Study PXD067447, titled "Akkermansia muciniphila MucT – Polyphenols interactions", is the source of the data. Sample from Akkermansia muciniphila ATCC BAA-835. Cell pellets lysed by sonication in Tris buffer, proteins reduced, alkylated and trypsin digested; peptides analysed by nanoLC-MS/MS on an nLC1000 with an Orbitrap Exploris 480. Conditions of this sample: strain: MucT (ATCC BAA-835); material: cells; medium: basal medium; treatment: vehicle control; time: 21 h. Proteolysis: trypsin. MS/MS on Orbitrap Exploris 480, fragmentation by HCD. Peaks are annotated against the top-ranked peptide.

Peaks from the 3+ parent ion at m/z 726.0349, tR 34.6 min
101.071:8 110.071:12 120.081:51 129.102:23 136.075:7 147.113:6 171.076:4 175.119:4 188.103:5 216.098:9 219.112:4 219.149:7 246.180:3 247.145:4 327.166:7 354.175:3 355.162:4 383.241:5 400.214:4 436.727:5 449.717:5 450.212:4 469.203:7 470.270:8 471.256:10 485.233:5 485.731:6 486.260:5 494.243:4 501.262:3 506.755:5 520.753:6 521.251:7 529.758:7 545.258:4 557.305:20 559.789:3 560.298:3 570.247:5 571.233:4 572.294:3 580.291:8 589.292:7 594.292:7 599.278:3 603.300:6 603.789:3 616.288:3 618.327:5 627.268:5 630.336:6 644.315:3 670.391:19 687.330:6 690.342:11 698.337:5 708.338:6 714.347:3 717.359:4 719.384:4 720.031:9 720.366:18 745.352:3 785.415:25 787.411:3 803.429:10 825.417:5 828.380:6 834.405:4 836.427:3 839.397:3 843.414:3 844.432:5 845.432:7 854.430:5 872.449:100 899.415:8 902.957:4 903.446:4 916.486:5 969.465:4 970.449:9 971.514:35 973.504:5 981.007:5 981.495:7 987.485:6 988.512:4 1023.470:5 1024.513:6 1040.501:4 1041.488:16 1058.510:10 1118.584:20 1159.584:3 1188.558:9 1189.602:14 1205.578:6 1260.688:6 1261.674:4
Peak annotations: y8 (872.449), imm F (120.081), y9 (971.514), y7 (785.415), y1-H2O (129.102), y5 (557.305), y10 (1118.584), y6 (670.391), parent-NH3+++ (720.366), b11-NH3 (1041.488), y11 (1189.602), imm H (110.071), b11 (1058.510), parent-H2O+++ (720.031), b2 (216.098), b12-NH3 (1188.558), b10-NH3 (970.449), y4 (470.270), a1 (101.071), b9-NH3 (899.415), b11-NH3++ (521.251), int(FV-CO) (219.149), b11++ (529.758), b5-H2O (469.203), y16++ (845.432), b12-H2O++ (594.292), b10-NH3++ (485.731), y20++ (1024.513), b12 (1205.578), b11-H2O++ (520.753), b14-H2O++ (687.330), y1 (147.113), b8-NH3 (828.380), b12++ (603.300), b10 (987.485), y8++ (436.727), b6-H2O (570.247), b7-H2O (698.337), y3 (383.241), a2 (188.103), y9++ (486.260), b9-H2O++ (449.717), y8-H2O (854.430), y19++ (981.007), b10-H2O++ (485.233), b6-NH3 (571.233), b10++ (494.243), b4-NH3 (355.162), b10-H2O (969.465), int(FV) (247.145), y17++ (902.957), b11-H2O (1040.501), b9-NH3++ (450.212), int(AF) (219.112), b4-H2O (354.175), y10++ (559.789), y16-H2O++ (836.427), y2 (246.180), b15-NH3++ (745.352), b13-NH3++ (644.315)
Peptide matches:
1. QSGVDTKEAAAFVSDISSHVK 99%
Molecular formula: C93H150N26O34; Explained intensity: 76%